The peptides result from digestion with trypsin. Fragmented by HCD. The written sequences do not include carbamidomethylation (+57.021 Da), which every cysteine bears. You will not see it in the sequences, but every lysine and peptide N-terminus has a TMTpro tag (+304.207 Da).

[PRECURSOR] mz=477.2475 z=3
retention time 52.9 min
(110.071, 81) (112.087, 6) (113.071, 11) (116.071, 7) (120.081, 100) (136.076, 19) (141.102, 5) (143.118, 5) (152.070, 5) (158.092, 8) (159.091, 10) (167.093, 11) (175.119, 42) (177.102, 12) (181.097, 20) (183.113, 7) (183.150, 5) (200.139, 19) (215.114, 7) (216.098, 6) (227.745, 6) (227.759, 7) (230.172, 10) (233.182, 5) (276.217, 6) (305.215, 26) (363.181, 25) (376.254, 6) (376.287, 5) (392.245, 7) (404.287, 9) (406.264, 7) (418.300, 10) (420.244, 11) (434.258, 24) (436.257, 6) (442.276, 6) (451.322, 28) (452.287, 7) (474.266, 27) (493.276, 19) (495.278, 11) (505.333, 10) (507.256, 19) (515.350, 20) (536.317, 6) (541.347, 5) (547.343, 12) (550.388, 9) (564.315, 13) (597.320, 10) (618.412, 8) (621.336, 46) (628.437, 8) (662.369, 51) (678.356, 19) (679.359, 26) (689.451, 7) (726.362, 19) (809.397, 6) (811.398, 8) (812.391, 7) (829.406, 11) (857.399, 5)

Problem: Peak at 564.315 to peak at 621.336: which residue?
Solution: gap=57.021; residue=glycine (G); residue mass=57.021

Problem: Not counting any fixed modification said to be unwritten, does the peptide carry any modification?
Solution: No modification to report.

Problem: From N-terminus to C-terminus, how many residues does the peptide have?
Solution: Length: 11 residues.

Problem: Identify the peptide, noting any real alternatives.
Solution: MGAGMGFGLER (confidence 99%)

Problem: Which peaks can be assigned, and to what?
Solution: imm. R-NH3 (112.087); imm. F (120.081); y1-NH3 (158.092); y1 (175.119); cleaved tag (305.215); b1 (436.257); y4 (474.266); b2 (493.276); a3 (536.317); b3 (564.315); b4 (621.336); y6 (678.356); b6 (809.397)

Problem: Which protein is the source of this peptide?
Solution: Heterogeneous nuclear ribonucleoprotein M (HNRNPM, P52272), residues 486 to 496.

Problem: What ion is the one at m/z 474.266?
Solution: The ion y4 accounts for m/z 474.266: the last 4 residues (GLER), charge 1+.